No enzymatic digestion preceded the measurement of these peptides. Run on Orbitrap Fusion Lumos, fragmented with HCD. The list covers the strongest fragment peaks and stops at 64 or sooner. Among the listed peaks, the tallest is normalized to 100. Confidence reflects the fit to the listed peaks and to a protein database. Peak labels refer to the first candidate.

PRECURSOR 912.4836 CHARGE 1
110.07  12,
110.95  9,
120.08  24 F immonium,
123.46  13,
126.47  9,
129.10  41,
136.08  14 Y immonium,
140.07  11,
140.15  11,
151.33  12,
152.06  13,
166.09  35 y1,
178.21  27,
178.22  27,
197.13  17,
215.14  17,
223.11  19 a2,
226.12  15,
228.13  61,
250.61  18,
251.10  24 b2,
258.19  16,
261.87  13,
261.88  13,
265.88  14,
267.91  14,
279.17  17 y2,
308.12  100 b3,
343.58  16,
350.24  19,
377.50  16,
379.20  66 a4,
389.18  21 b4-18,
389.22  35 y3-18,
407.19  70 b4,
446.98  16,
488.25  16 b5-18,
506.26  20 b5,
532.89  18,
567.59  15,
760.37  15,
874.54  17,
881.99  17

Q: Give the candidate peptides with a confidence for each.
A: SYGVVQLF (very strong)

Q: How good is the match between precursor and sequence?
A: The calculated m/z is 912.4825, so the error is +1.2 ppm.

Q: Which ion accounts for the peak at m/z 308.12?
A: The peak at m/z 308.12 comes from b3, that is, the first 3 residues (SYG), charge 1+.